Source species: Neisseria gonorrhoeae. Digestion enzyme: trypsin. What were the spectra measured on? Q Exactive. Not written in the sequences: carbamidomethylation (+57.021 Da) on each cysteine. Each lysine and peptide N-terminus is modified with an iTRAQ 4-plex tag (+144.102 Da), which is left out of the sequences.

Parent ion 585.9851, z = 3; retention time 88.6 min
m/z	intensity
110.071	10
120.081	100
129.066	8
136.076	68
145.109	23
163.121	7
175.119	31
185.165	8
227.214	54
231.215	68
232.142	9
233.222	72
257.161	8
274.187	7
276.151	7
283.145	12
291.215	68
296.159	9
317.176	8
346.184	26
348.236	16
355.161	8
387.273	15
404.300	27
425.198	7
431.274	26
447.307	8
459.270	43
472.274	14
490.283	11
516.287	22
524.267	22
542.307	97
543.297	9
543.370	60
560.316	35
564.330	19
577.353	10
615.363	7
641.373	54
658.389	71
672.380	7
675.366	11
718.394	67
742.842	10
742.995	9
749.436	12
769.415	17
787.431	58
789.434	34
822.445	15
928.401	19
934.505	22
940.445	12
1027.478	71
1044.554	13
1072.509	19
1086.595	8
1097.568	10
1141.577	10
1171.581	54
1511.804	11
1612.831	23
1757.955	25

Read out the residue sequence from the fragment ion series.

Converting the precursor at m/z 585.9851 (3+) to neutral mass gives 1754.933 Da.

y ladder, read from the C-terminal end, beginning with water plus a proton (19.018):
y1 175.119: +156.101 = R
y2 274.187: +99.068 = V
y3 387.273: +113.086 = L/I
y? 658.389: +271.116 = perhaps D + R (order unknown)
y? 787.431: +129.042 = E
y? 934.505: +147.074 = F
y? 1097.568: +163.063 = Y
From the end of the y ladder to the whole peptide (MH+): 658.37 = an unassigned stretch

With a proton (1.007) as the starting point, the b ladder from the N-terminus reads:
b1 232.142: +231.135 = S with the terminal +144.10
b2 346.184: +114.042 = N
b3 459.270: +113.086 = L/I
b4 560.316: +101.046 = T
b6 822.445: +262.129 = perhaps V + Y (order unknown)

The complement of y 1097.568 lies 99.06 from b 560.316: V

Combined: SNLTVYFE{271.116}LVR. These steps give only the mass of each gap. L is written for L/I.

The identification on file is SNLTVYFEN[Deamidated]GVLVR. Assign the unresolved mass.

N[Deamidated]GV accounts for the 271.116 gap (calc. 271.117).
Peptide mass: 1754.932 Da (calculated).

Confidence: 99%
Peak assignments: imm F at 120.081 | imm Y at 136.076 | cleaved tag at 145.109 | y1 at 175.119 | b1 at 232.142 | y2-NH3 at 257.161 | y2 at 274.187 | b2 at 346.184 | y3 at 387.273 | a3 at 431.274 | b3 at 459.270 | b4-H2O at 542.307 | b4 at 560.316 | b5-H2O at 641.373 | y6 at 658.389 | y7-H2O at 769.415 | y7 at 787.431 | b6 at 822.445 | y8 at 934.505 | y9 at 1097.568